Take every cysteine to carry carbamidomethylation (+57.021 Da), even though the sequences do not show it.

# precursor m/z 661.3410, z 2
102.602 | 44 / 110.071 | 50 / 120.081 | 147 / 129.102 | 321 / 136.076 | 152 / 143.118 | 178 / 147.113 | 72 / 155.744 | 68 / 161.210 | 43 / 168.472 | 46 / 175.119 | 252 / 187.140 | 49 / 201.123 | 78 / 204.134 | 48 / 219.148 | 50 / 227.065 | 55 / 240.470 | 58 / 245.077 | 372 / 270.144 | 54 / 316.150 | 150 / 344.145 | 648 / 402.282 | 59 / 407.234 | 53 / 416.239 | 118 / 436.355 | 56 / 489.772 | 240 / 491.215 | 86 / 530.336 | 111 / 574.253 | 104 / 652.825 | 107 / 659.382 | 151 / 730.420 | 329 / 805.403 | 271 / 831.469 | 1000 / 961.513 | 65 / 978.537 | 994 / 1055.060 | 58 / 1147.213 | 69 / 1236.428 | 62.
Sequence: (+27.99)-SEVFTAEQVKR - probable, 85%
PTMs: formylation on the N-terminus | Calculated mass: 1320.6674 Da | Precursor mass error: +0.1 ppm | Backbone bonds with an ion: 8 of 10 | Neutral mass: 1320.667 Da
Annotation:
120.081  imm F
175.119  y1
227.065  b2-H2O
245.077  b2
316.150  a3
344.145  b3
402.282  y3
407.234  y7-H2O++
416.239  y7++
489.772  y8++
491.215  b4
530.336  y4
574.253  b5-H2O
652.825  prec-NH3++
659.382  y5
730.420  y6
831.469  y7
961.513  y8-NH3
978.537  y8

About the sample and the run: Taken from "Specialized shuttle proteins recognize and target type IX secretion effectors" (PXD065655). Sample species: Flavobacterium johnsoniae. Recorded for this sample: strain: CJ1827 (streptomycin-resistant derivative of ATCC 17061); material: cell lysate; medium: Casitone Yeast Extract (CYE); extract: anti-GFP co-immunoprecipitation after DSSO cross-linking. Proteolysis: trypsin. Instrument for these spectra: Q Exactive Plus. Multiply charged fragments may be listed at their singly charged m/z, since the data were charge-deconvoluted.